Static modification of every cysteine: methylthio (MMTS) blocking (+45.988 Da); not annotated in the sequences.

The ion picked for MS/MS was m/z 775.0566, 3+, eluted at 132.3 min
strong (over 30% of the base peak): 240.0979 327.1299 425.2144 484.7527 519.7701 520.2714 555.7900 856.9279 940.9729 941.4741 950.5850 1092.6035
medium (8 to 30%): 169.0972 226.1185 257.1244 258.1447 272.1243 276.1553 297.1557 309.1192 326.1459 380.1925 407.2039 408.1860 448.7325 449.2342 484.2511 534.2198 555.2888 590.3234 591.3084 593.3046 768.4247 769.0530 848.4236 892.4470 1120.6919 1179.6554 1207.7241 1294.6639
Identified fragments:
* 169.0972 = int(PA)
* 240.0979 = b2-NH3
* 257.1244 = b2
* 258.1447 = y2-H2O
* 276.1553 = y2
* 326.1459 = b3-H2O
* 327.1299 = b3-NH3
* 425.2144 = b4-H2O
* 534.2198 = int(PSSFD)
* 590.3234 = y10(2+)
* 593.3046 = b6-H2O
* 768.4247 = y6
* 769.0530 = precursor-H2O(3+)
* 856.9279 = y15(2+)
* 892.4470 = y16(2+)
* 940.9729 = y17(2+)
* 1092.6035 = y9
* 1294.6639 = y11
Possible peptides:
#1 QQSVPAPSSFDSPVQHLLEEK, 90%
Modified residues: none; Elemental formula: C102H159N27O35; Theoretical neutral mass: 2322.1492 Da; Intensity explained: 40%; Bond coverage: 9 of 20; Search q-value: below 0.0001; Species: Mus musculus; Residues whose order the peaks leave open: S3-V4, P7-F10, P13-Q15, H16-E19, E20-K21
Likely interfering peptide: EAAASGLPLMVIIHK [z=2] - b3 272.1243, b10 941.4741, y8 950.5850, y10 1120.6919, y11 1207.7241

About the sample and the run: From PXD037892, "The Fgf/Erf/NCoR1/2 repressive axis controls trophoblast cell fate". The biological material was derived from Mus musculus. Protein cleavage by trypsin. How were the ions fragmented? By HCD.